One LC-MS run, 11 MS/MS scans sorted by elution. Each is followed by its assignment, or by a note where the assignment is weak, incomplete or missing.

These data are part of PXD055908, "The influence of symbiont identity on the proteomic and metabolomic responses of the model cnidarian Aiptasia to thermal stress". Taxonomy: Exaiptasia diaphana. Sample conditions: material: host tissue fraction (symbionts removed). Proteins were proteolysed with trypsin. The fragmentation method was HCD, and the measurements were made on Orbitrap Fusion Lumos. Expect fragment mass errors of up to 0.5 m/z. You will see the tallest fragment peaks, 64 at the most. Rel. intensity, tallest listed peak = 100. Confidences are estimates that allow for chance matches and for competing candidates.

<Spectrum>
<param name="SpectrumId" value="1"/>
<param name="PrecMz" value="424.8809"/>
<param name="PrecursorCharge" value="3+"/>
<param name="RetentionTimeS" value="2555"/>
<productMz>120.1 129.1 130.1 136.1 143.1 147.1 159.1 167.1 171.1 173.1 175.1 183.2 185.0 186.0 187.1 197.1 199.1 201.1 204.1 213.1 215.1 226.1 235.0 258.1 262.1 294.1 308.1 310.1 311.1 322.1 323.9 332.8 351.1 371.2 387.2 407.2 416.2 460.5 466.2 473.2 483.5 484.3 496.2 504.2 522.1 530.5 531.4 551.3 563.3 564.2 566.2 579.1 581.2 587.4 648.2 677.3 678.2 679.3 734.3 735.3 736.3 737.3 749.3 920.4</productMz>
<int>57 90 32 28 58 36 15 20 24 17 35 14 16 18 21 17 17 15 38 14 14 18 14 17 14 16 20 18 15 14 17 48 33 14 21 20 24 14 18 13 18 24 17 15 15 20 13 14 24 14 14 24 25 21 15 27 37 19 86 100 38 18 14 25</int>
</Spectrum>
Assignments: y1 +K at 147.1, y2 +G at 204.1, y3 +F at 351.1, y4 +D at 466.2, y5 +D at 581.2, y10(2+) at 587.4, b2 +VL at 213.1, b3 +H(cam) at 407.2, b5 +DG at 579.1, y1-18 at 129.1, y2-18 at 186.0, y2-17 at 187.1, b4-18 at 504.2, a2 at 185.0, imm F at 120.1
Candidate: VLH(cam)DGLDDFGK
Conf.: 0.65
Other contenders: (cam)-VLHDGLDDFGK [0.15]; VLHD(cam)GLDDFGK [0.05]
Positional isomers that this scan does not fully resolve.

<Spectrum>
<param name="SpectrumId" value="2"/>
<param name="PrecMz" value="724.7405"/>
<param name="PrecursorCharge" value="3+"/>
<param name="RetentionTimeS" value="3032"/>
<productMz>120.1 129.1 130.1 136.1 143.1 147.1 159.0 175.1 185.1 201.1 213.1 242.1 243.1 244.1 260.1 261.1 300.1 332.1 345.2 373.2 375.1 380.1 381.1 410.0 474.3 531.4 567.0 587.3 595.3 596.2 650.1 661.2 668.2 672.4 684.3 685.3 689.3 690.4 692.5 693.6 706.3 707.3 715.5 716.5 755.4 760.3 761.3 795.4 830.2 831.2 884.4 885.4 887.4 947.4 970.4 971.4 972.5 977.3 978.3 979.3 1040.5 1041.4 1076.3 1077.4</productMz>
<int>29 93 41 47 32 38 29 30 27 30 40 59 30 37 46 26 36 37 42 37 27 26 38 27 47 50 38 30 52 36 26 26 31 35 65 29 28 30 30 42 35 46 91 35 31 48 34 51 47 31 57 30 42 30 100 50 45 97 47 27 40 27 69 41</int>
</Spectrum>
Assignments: y1 +K at 147.1, y3 +VE at 375.1, y5 +LV at 587.3, y6 +P at 684.3, y7 +A at 755.4, y8 +E at 884.4, y10 +GV at 1040.5, y13(2+) +E(cam)NA at 706.3, b6 at 690.4, b7(2+) +A at 381.1, b8 +E(cam) at 947.4, b9(2+) +N at 531.4, b11(2+) +AG at 595.3, y1-18 at 129.1, y4 or b8(2+) at 474.3, b10(2+) or b16(3+) at 567.0, y6 isotope at 685.3, y8 isotope at 885.4, y10 isotope at 1041.4
Candidate: KPLHTIAE(cam)NAGVEAPLVVEK
Conf.: 0.85
Other contenders: none in contention
Modifications: carbamidomethylation on E8; Elemental formula: C97H162N26O30; Error: +2.1 ppm

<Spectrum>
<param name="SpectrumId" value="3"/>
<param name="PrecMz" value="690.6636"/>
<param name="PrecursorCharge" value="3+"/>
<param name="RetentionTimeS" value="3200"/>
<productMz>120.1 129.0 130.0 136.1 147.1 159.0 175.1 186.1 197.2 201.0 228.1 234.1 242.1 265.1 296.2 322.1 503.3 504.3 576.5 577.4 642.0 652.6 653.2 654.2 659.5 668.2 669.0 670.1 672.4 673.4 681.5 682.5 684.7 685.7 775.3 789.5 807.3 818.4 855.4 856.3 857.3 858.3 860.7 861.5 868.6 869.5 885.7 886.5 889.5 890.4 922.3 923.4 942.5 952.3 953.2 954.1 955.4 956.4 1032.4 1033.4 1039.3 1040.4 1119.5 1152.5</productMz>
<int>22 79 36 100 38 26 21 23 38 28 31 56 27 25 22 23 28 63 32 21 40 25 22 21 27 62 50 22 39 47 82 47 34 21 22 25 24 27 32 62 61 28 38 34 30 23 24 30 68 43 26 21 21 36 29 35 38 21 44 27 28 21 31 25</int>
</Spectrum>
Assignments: y1 +K at 147.1, y6 at 807.3, y7 +D at 922.3, y11(2+) at 681.5, y13(2+) +TD at 789.5, y15(2+) +SL at 889.5, y16(2+) +E at 954.1, y1-18 at 129.0, y2-18 at 242.1, a2 at 265.1, precursor-18(3+) at 684.7, imm Y at 136.1
Candidate: YESLTDPTKLDSC(cam)QD(cam)LK
Conf.: 0.20
Other contenders: YESLTDPTKLD(cam)SC(cam)QDLK [0.15]
Positional isomers that this scan does not fully resolve.

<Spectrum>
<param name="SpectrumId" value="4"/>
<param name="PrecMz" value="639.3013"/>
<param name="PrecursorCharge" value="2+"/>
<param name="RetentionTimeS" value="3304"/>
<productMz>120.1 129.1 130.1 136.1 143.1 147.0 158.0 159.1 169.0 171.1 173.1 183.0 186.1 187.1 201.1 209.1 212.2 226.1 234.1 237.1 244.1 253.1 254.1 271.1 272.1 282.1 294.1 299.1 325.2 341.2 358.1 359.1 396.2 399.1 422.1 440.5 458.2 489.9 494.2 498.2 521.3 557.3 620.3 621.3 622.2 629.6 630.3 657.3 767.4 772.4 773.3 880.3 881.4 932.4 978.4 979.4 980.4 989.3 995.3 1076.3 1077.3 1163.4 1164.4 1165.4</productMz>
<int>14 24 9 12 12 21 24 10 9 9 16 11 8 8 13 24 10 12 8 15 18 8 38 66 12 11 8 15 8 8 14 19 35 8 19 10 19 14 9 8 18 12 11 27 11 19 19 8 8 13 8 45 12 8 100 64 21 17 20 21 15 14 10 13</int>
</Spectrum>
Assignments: y1 +K at 147.0, y2 +F at 294.1, y4 +SL at 494.2, y5 +Y at 657.3, y6 +D at 772.4, y7 +C(cam) at 932.4, y8 +G at 989.3, y9 +S at 1076.3, y10 +S at 1163.4, b2 +LS at 201.1, b6 at 620.3, b2-18 at 183.0, a2 at 173.1, precursor-18(2+) at 629.6, imm F at 120.1, imm Y at 136.1, y6 isotope at 773.3, y9 isotope at 1077.3, y10 isotope at 1164.4
Candidate: LSSGC(cam)DYSLFK picked at isotope +1
Conf.: 0.99
Other contenders: none in contention
Modifications: carbamidomethylation on C5; Elemental formula: C56H85N13O19S

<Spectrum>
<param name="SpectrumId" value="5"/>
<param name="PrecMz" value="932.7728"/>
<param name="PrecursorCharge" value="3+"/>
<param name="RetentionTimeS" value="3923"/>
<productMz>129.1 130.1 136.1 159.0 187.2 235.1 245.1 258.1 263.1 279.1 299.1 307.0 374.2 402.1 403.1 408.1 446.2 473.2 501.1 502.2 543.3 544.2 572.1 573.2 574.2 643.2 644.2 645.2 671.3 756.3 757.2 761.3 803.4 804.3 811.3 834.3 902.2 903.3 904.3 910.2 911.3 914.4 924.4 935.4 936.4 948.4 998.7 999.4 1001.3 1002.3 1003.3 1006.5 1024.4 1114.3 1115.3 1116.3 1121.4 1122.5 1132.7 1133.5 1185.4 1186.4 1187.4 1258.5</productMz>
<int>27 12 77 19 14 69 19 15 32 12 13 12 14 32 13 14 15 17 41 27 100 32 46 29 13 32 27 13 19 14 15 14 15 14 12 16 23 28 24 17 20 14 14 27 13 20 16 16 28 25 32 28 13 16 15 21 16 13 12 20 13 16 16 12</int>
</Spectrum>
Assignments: y4 at 446.2, y5 +P at 543.3, y6 +K at 671.3, y7 +Y at 834.3, y8 +T at 935.4, y9 +W at 1121.4, y17(2+) at 948.4, y18(2+) +T at 999.4, y21(2+) +DEE at 1185.4, b2 +VY at 263.1, y1-18 at 129.1, b2-18 at 245.1, b3-18 at 408.1, a2 at 235.1, imm Y at 136.1, imm W at 159.0, y5 isotope at 544.2, y8 isotope at 936.4, y9 isotope at 1122.5
Candidate: VYYDEETGEELSTGTWTYKPPTTK picked at isotope +1
Conf.: 0.90
Other contenders: none in contention
Modifications: none; Elemental formula: C126H183N27O45

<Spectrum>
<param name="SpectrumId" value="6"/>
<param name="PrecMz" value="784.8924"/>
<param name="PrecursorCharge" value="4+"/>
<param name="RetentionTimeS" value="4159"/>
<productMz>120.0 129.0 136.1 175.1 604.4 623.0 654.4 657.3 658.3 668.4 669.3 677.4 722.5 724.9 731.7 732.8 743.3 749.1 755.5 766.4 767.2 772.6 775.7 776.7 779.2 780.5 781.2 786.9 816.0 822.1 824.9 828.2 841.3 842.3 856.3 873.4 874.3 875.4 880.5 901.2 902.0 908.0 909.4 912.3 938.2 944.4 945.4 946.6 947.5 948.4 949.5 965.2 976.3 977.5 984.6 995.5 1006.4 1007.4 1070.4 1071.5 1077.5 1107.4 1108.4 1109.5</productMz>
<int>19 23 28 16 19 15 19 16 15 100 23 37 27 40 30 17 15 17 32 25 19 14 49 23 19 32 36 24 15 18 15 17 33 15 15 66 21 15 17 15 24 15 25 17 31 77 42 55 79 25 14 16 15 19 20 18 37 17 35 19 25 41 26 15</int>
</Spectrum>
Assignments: y1 +R at 175.1, y5 at 657.3, y7 +SE at 873.4, y8 +A at 944.4, y9 +Y at 1107.4, y10(2+) +H at 623.0, y15(2+) at 901.2, b7 at 841.3, b8 +A at 912.3, b10 +TG at 1070.4, b11(2+) +H at 604.4, b12(2+) +Q at 668.4, b13(2+) +L at 724.9, b14(2+) +I at 781.2, b15(2+) +S at 824.9, b18(3+) +EDH at 677.4, b20(3+) +YA at 755.5, b15-18(2+) at 816.0, b18-18(2+) at 1006.4, y7-17 or y22(3+) at 856.3, precursor-18(4+) at 780.5, b7 isotope at 842.3, y7 isotope at 874.3, y8 isotope at 945.4, b10 isotope at 1071.5, y9 isotope at 1108.4
Candidate: NRLDAVD(cam)ATGHQLISEDHYASELIQQR
Conf.: 0.65
Other contenders: NRLD(cam)AVDATGHQLISEDHYASELIQQR [0.15]
Positional isomers that this scan does not fully resolve.

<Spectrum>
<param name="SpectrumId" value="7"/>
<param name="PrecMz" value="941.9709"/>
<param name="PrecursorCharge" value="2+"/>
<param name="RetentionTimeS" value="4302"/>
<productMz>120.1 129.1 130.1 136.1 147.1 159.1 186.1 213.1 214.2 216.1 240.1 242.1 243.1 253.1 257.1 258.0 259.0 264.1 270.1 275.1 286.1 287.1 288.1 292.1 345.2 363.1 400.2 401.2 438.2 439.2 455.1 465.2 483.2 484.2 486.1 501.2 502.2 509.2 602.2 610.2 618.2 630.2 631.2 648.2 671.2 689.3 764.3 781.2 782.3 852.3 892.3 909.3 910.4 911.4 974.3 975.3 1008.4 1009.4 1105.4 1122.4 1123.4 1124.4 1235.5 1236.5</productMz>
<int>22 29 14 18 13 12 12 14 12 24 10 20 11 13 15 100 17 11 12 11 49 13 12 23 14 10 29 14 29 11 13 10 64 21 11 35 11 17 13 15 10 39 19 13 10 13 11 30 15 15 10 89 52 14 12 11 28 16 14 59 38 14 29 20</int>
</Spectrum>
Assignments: y1 +K at 147.1, y2 +Q at 275.1, y3 +Y at 438.2, y4 +A at 509.2, y5 +T at 610.2, y7 +GN at 781.2, y8 +A at 852.3, y9 +G at 909.3, y9(2+) at 455.1, y10 +V at 1008.4, y11 +N at 1122.4, y12 +I at 1235.5, y12(2+) at 618.2, b2 +(cam)-DI at 286.1, b3 +N at 400.2, b4 +T at 501.2, b5 +F at 648.2, b8 +INV at 974.3, y2-18 at 257.1, y7-17 at 764.3, y9-17 at 892.3, b4-18 at 483.2, b5-18 at 630.2, a2 at 258.0, imm F at 120.1, imm Y at 136.1, y3 isotope at 439.2, b4 isotope at 502.2, y7 isotope at 782.3, y9 isotope at 910.4, y10 isotope at 1009.4, y11 isotope at 1123.4, y12 isotope at 1236.5
Candidate: (cam)-DINTFINVGAGNTAYQK
Conf.: 0.60
Other contenders: D(cam)INTFINVGAGNTAYQK [0.15]
Positional isomers that this scan does not fully resolve.

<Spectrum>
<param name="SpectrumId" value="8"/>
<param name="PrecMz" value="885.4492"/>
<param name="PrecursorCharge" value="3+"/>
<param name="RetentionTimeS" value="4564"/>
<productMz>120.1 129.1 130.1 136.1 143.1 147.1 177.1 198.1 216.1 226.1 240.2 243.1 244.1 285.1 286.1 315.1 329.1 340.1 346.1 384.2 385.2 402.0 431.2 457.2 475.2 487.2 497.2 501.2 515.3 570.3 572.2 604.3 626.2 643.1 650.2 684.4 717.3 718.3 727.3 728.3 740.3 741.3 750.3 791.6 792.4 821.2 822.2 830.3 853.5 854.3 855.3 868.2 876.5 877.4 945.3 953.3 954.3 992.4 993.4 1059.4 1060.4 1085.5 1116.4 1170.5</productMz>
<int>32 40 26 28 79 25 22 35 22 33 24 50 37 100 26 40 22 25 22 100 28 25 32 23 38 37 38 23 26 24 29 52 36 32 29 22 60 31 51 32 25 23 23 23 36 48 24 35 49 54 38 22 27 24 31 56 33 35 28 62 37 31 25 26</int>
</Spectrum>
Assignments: y1 +K at 147.1, y3 +QA at 346.1, y4 +E at 475.2, y5 +E at 604.3, y6 +L at 717.3, y7 +I at 830.3, y8 +D at 945.3, y9 +N at 1059.4, b2 +(cam)-IN at 285.1, b3 +V at 384.2, b4 +L at 497.2, b5 +E at 626.2, b6 +N at 740.3, b7 +N at 854.3, b8 +V at 953.3, b10(2+) +GE at 570.3, y1-18 at 129.1, y3-17 at 329.1, y4-18 at 457.2, y10-17 at 1170.5, a1 at 143.1, b3 isotope at 385.2, y6 isotope at 718.3, b7 isotope at 855.3, b8 isotope at 954.3, y9 isotope at 1060.4
Candidate: (cam)-INVLENNVGELNTQNDILEEQAK
Conf.: 0.75
Other contenders: none in contention

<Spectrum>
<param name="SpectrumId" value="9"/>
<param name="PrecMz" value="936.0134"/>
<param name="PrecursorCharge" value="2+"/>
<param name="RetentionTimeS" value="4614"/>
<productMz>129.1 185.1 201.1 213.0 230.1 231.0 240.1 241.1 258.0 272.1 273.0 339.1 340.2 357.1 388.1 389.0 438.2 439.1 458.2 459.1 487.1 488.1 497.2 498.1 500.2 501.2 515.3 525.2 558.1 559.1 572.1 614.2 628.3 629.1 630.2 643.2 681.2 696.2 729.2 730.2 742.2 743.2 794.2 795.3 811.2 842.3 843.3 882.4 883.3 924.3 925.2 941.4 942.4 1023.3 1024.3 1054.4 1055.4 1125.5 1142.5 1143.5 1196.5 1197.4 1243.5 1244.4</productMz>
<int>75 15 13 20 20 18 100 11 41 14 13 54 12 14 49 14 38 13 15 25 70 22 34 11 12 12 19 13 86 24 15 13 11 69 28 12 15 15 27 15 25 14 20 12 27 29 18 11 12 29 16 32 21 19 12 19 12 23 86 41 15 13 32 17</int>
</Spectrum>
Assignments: y8 at 882.4, y10 +PY at 1142.5, y11 +T at 1243.5, b2 +(cam)-VT at 258.0, b3 +V at 357.1, b4 +T at 458.2, b5 +G at 515.3, b6 +L at 628.3, b7 +T at 729.2, y10-17 at 1125.5, b2-18 at 240.1, b3-18 at 339.1, b5-18 at 497.2, a2 at 230.1, a5 at 487.1, a1 or y1-18 at 129.1, b5-18 isotope at 498.1, b7 isotope at 730.2, y10 isotope at 1143.5, y11 isotope at 1244.4
Candidate: (cam)-VTVTGLTPYSSYTLAIK
Conf.: 0.70
Other contenders: none in contention

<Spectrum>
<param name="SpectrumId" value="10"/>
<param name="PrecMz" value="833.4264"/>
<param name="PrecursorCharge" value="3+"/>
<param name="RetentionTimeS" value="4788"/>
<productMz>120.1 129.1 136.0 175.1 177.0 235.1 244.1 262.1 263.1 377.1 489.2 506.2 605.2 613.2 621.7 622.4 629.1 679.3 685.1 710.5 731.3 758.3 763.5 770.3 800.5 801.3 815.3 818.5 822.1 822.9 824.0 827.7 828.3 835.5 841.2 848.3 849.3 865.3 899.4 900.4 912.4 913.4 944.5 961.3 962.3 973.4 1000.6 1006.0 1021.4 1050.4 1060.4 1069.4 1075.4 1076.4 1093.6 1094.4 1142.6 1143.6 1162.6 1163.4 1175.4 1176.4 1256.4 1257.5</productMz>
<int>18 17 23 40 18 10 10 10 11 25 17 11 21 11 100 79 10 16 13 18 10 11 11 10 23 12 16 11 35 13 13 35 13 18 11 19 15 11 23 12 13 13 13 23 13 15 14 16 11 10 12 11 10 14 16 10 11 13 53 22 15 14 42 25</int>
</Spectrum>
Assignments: y1 +R at 175.1, y4 +QAD at 489.2, y6 +LE at 731.3, y8 +NQ at 973.4, y10(2+) +LR at 621.7, y11(2+) +D at 679.3, y13(2+) +LE at 800.5, y14(2+) +E at 865.3, y16(2+) +SA at 944.5, y17(2+) +L at 1000.6, y18(2+) +E(cam) at 1093.6, b7 at 770.3, b8 +E at 899.4, b11 +LED at 1256.4, b11(2+) at 629.1, b13(2+) +LR at 763.5, b18(2+) at 1069.4, b20(2+) +AD at 1162.6, a1 or b2(2+) at 129.1, precursor-18(3+) at 827.7, b11 isotope at 1257.5
Candidate: RVGE(cam)LSAELEDLRNQLEQADR
Conf.: 0.45
Other contenders: (cam)-RVGELSAELEDLRNQLEQADR [0.15]
Positional isomers that this scan does not fully resolve.

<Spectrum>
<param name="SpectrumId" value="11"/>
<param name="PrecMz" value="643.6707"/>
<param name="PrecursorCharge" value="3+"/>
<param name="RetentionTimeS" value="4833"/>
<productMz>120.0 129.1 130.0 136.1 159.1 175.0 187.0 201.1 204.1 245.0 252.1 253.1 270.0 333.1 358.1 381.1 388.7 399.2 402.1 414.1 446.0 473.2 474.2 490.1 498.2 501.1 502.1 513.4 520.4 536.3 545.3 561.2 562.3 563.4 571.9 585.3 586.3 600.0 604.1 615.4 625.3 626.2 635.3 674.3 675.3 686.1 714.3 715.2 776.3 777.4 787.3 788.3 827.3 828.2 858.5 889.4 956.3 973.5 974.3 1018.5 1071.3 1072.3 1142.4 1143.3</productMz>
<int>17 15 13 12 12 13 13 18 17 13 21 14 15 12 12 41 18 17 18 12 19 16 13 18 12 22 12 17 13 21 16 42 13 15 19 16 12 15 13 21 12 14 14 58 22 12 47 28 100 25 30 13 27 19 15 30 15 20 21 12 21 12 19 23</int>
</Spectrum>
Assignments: y2 +E(cam)K at 333.1, y3 +L at 446.0, y4 +D at 561.2, y5 +I at 674.3, y6 +I at 787.3, y7 +A at 858.5, y8 +D at 973.5, b2(2+) +NR at 136.1, b4 +LN at 498.2, b5 +S at 585.3, b6 +E at 714.3, b7 +L at 827.3, b7(2+) at 414.1, b8 +E at 956.3, b9 +D at 1071.3, b9(2+) at 536.3, b10 +A at 1142.4, b10(2+) at 571.9, y4 isotope at 562.3, y5 isotope at 675.3, b6 isotope at 715.2, y6 isotope at 788.3, b9 isotope at 1072.3
Candidate: NRLNSELEDAIIDLE(cam)K
Conf.: 0.70
Other contenders: none in contention